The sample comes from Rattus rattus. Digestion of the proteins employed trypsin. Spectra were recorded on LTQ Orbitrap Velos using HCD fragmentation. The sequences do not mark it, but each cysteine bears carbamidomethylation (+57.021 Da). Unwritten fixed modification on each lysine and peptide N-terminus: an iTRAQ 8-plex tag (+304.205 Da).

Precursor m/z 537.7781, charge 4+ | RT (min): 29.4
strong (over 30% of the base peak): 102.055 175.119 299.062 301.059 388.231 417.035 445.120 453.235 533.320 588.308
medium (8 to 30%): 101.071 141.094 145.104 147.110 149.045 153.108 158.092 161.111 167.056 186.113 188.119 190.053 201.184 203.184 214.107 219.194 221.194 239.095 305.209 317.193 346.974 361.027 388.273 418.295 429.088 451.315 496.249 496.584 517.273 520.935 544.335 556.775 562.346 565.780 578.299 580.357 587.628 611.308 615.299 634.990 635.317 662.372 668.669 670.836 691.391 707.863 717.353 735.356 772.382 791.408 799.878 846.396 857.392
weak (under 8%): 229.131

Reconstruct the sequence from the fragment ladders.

Neutral precursor mass: 2147.083 Da, from m/z 537.7781 at charge 4+.

We read the y series from the C-terminus, starting from water plus a proton (19.018):
y1 175.119: +156.101 = R
y3 317.193: +142.074 = a mass that would fit A + A
y4 388.231: +71.038 = A
y5 517.273: +129.042 = E
y6 588.308: +71.035 = A
y7 717.353: +129.045 = E
y8 846.396: +129.043 = E
Step from the final y ion to the whole peptide (MH+): 1301.69 = a gap (residues unknown)

b ladder from the N-terminus, baseline proton = 1.007:
b1 418.295: +417.288 = L/I with the terminal +304.21
b2 533.320: +115.025 = D
b3 662.372: +129.052 = E
b4 791.408: +129.036 = E

From b 791.408, y 846.396 and the neutral mass: 511.29 = a gap (residues unknown)

Sequence with mass gaps: LDEE(511.29 Da)EEAEA(142.074 Da)R. Each L may be isoleucine.

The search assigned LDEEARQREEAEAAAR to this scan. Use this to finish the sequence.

511.29 Da is ARQR, whose residues add up to 511.298.
142.074 Da is AA, whose residues add up to 142.074.
Total: 2147.087 Da calculated, 2147.083 Da from the precursor.

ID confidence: 99%
Peak annotations:
* 101.071 = imm. Q
* 102.055 = imm. E
* 158.092 = y1-NH3+
* 175.119 = y1+
* 229.131 = y2-NH3+
* 305.209 = intact tag
* 317.193 = y3+
* 388.231 = y4+
* 418.295 = b1+
* 453.235 = y12+++
* 496.249 = y13+++
* 496.584 = y13+++ iso1
* 517.273 = y5+
* 520.935 = b10+++
* 533.320 = b2+
* 556.775 = y10-H2O++
* 565.780 = y10++
* 587.628 = b12+++
* 588.308 = y6+
* 611.308 = b13+++
* 634.990 = b14+++
* 635.317 = y11-NH3++
* 662.372 = b3+
* 670.836 = y12-NH3++
* 707.863 = b9-NH3++
* 717.353 = y7+
* 735.356 = y13-NH3++
* 772.382 = b10-NH3++
* 791.408 = b4+
* 799.878 = y14-NH3++
* 846.396 = y8+
* 857.392 = y15-NH3++